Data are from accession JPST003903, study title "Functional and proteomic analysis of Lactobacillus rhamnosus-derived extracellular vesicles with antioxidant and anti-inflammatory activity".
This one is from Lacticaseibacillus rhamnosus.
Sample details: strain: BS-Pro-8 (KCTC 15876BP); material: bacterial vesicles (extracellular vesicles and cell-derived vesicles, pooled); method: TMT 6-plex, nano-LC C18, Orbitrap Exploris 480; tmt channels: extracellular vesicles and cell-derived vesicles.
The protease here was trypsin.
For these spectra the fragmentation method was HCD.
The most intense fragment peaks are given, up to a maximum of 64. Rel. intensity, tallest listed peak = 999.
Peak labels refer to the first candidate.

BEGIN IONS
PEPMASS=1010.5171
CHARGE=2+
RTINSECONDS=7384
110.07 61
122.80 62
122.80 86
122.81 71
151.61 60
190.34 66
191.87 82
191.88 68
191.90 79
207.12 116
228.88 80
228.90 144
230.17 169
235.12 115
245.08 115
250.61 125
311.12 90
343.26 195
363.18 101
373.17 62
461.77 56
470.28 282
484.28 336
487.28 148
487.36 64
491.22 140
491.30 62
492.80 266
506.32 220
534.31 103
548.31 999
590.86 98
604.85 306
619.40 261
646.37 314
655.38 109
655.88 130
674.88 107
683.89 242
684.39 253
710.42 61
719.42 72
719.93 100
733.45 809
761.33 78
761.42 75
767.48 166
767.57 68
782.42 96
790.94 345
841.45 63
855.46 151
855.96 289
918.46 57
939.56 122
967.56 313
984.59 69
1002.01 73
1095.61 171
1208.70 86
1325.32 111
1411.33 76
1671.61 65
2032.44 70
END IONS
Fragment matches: 548.31 = b7++; 733.45 = b4+; 790.94 = b12++; 646.37 = b9-H2O++; 967.56 = b6+; 604.85 = b8++; 855.96 = b13++ isotope; 619.40 = b3+; 684.39 = b10++ isotope; 683.89 = b10++; 506.32 = b2+; 343.26 = b1+; 1095.61 = b7+; 230.17 = tag ion; 855.46 = b13++; 655.88 = b9++ isotope; 939.56 = a6+; 207.12 = int. PH-CO; 235.12 = int. PH; 245.08 = int. DE; 655.38 = b9++; 674.88 = b10-H2O++; 363.18 = int. PHQ; 782.42 = b12-NH3++; 311.12 = y2+; 1208.70 = b8+; 1002.01 = p-NH3++; 373.17 = int. TGVD; 110.07 = imm(H)
First choice: (+229.16)-LYINPHQLTGVDEYE 0.99
Mods: a TMT 6/10/11-plex tag on the N-terminus
Molecular formula: C89[13C]4H139N20[15N]O29
Theoretical neutral mass: 2019.0152 Da
Precursor mass error: +2.2 ppm
Explained intensity: 64%
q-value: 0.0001
Precursor neutral mass: 2019.020 Da